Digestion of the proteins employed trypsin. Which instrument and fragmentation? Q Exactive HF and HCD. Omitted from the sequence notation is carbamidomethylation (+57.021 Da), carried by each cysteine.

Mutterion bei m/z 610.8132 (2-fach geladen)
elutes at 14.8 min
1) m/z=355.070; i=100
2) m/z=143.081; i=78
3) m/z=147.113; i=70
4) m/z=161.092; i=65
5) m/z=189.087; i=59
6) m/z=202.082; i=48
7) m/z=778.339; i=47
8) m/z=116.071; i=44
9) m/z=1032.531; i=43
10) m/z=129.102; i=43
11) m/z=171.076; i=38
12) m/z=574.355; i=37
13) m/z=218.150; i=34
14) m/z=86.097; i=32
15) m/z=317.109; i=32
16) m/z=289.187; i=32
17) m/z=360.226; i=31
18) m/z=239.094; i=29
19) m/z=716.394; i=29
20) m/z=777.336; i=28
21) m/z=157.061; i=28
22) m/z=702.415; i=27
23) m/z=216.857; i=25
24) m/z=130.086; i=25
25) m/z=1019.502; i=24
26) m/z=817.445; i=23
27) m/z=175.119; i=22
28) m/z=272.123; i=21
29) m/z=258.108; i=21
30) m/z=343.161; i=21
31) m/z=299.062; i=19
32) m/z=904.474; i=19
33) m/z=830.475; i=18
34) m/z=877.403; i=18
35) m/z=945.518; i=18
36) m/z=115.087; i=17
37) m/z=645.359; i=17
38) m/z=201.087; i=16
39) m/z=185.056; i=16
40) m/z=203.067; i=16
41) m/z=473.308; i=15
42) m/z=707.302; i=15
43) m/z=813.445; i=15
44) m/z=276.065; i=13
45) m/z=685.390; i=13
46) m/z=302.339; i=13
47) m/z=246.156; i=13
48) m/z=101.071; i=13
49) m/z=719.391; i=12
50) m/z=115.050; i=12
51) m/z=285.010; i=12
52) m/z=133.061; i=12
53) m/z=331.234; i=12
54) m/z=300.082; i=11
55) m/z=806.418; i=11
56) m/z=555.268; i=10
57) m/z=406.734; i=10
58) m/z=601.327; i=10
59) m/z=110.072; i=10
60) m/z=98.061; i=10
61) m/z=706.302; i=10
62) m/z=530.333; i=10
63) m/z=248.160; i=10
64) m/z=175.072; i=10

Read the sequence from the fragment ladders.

Converting the precursor at m/z 610.8132 (2+) to neutral mass gives 1219.612 Da.

Beginning at water plus a proton (19.018), read the y ions from the C-terminus:
y1 147.113: +128.095 = K
y2 218.150: +71.037 = A
y3 289.187: +71.037 = A
y4 360.226: +71.039 = A
y5 473.308: +113.082 = L/I
y6 574.355: +101.047 = T
y7 702.415: +128.060 = Q
y8 830.475: +128.060 = Q
y10 1032.531: +202.056 = a gap, perhaps D + S
Going from the last y ion to the whole peptide (MH+): 188.09 = a gap, perhaps S + T

These steps get as far as [gap 188.09][gap 202.056]QQTLAAAK, leaving the gaps open. Each L may be isoleucine.

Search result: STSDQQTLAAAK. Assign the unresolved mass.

The gap of 188.09 is ST, calculated 188.080.
The gap of 202.056 is SD, calculated 202.059.
Calculated mass 1219.604 Da; observed 1219.612 Da.

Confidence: 90%
Explained peaks:
86.097,imm. L/I
101.071,imm. Q
129.102,y1-H2O
130.086,y1-NH3
147.113,y1
161.092,a2
171.076,b2-H2O
189.087,b2
218.150,y2
258.108,b3-H2O
289.187,y3
360.226,y4
406.734,y8-H2O²⁺
473.308,y5
574.355,y6
685.390,y7-NH3
702.415,y7
813.445,y8-NH3
830.475,y8
1032.531,y10
Likely interfering peptide: AAEAVASEDEAR (2+, m/z 609.78): b2 143.081, y1 175.119, y2 246.156, b3 272.123, b4 343.161, y6 706.302, y7 777.336